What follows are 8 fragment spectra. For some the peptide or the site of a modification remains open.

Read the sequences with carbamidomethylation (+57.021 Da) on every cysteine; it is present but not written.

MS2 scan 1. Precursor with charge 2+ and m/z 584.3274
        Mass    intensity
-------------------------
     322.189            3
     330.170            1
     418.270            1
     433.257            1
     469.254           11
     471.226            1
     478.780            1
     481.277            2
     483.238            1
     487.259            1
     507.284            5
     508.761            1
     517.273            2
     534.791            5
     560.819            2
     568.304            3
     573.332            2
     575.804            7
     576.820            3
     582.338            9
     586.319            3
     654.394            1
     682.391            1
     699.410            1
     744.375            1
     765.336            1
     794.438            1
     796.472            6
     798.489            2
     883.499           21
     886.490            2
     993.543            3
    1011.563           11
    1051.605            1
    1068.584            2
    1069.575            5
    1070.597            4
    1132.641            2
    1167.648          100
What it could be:
  VGQSK[hydroxyisobutyryl]IFFR - 0.90
Ions assigned: {"322.189": "y2", "469.254": "y3", "582.338": "y4", "796.472": "y5", "883.499": "y6", "1011.563": "y7", "1068.584": "y8", "534.791": "y8^2+", "586.319": "b5", "699.410": "b6", "993.543": "b8", "433.257": "y6-H2O^2+", "568.304": "b5-H2O", "1167.648": "p"}

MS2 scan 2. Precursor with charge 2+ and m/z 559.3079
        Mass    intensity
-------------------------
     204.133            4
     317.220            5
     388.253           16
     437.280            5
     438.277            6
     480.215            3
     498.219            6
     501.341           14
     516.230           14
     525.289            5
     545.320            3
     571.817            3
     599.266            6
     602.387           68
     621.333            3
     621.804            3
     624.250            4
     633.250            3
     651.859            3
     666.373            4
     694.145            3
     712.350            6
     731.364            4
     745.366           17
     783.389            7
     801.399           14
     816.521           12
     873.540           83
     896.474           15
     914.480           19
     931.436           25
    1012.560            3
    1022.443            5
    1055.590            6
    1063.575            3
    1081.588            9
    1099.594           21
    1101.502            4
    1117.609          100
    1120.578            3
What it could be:
  DEGK[hydroxyisobutyryl]TIAIGK - 0.90
Ions assigned: {"204.133": "y2", "317.220": "y3", "388.253": "y4", "501.341": "y5", "602.387": "y6", "816.521": "y7", "873.540": "y8", "437.280": "y8^2+", "516.230": "b4", "801.399": "b7", "914.480": "b8", "498.219": "b4-H2O", "599.266": "b5-H2O", "712.350": "b6-H2O", "783.389": "b7-H2O", "896.474": "b8-H2O", "1117.609": "p"}

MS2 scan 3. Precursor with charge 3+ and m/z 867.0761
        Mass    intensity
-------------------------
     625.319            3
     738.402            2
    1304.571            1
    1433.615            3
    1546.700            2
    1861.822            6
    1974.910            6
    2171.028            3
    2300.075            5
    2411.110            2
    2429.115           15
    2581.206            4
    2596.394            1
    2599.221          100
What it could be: no reliable match

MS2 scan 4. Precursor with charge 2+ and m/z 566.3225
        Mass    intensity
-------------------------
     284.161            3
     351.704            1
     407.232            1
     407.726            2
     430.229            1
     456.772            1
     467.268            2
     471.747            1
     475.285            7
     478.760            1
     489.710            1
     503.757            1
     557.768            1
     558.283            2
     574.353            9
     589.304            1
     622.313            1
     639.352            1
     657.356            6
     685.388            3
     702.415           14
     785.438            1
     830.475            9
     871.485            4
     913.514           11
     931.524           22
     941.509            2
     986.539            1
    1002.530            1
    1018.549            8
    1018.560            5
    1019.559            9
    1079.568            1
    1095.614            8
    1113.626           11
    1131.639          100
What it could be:
  ISTQQVK[hydroxyisobutyryl]NK - 0.90
Ions assigned: {"475.285": "y3", "574.353": "y4", "702.415": "y5", "351.704": "y5^2+", "830.475": "y6", "931.524": "y7", "1018.549": "y8", "430.229": "b4", "558.283": "b5", "657.356": "b6", "871.485": "b7", "685.388": "y5-NH3", "407.232": "y6-NH3^2+", "913.514": "y7-H2O", "284.161": "b3-H2O", "639.352": "b6-H2O", "1131.639": "p", "1019.559": "y8 iso1"}

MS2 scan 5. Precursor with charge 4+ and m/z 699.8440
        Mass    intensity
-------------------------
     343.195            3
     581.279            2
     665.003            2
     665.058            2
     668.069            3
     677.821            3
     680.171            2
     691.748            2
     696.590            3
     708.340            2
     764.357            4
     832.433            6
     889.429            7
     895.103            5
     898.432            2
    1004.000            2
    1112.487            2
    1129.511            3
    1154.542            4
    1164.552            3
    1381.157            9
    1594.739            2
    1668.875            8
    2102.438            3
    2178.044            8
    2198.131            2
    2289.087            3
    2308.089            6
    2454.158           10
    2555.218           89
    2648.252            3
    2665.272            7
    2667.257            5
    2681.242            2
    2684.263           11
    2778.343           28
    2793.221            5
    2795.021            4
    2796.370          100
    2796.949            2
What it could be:
  IQTFQGDSDHNWK[hydroxyisobutyryl]IAHVTLNEEK - 0.30
  IQTFQGDSDHNWKIAHVTLNEEK[hydroxyisobutyryl] - 0.05
Ions assigned for the first candidate: {"832.433": "y7", "1004.000": "y16^2+", "2454.158": "y20", "2555.218": "y21", "895.103": "y22^3+", "343.195": "b3", "1129.511": "b10", "2289.087": "y19-H2O", "2665.272": "y22-H2O", "2796.370": "p"}

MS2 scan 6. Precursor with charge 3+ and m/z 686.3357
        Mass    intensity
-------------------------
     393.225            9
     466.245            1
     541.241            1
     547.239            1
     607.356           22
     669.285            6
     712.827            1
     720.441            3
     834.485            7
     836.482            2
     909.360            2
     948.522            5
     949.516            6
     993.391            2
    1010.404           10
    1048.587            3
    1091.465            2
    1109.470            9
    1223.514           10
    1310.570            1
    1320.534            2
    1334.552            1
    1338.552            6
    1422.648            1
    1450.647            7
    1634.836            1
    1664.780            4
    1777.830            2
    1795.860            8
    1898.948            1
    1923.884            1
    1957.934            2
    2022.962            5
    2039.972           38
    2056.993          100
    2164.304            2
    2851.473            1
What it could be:
  VYCGHEYTVNNLK[hydroxyisobutyryl]FAR - 0.90
Ions assigned: {"393.225": "y3", "607.356": "y4", "720.441": "y5", "834.485": "y6", "948.522": "y7", "1634.836": "y13", "1957.934": "y15", "909.360": "b7", "1010.404": "b8", "1109.470": "b9", "1223.514": "b10", "669.285": "b11^2+", "1450.647": "b12", "1664.780": "b13", "1777.830": "y14-NH3", "1091.465": "b9-H2O", "1320.534": "b11-NH3", "1422.648": "a12", "2056.993": "p"}

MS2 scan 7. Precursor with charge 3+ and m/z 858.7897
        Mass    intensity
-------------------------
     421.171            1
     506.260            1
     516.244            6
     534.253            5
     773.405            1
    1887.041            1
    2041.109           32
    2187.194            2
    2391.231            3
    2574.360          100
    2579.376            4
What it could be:
  ALDSFPGPPK[hydroxyisobutyryl]HWLFGHALEIQK - 0.30
Ions assigned: {"1887.041": "y15", "2041.109": "y17", "534.253": "b5", "516.244": "b5-H2O", "506.260": "a5", "2574.360": "p"}

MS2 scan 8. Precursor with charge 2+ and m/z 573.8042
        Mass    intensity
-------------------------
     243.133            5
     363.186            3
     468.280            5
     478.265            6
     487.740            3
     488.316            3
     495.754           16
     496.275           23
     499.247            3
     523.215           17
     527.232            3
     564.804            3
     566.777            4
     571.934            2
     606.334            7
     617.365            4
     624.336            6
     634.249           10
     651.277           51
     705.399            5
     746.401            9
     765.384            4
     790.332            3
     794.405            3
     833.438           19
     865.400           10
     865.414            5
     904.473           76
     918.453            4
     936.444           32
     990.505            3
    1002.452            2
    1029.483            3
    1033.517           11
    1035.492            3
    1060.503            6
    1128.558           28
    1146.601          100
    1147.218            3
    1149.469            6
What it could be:
  LEASEEK[hydroxyisobutyryl]VR - 0.90
Ions assigned: {"488.316": "y3", "617.365": "y4", "746.401": "y5", "833.438": "y6", "904.473": "y7", "1033.517": "y8", "243.133": "b2", "564.804": "p-H2O^2+", "1146.601": "p"}

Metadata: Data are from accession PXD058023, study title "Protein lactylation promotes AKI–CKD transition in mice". The sample under study is from Mus musculus. The proteins underwent trypsin digestion. Acquired on timsTOF Pro. These are deconvoluted peaks, so an ion of higher charge, the precursor included, can appear at its 1+ m/z.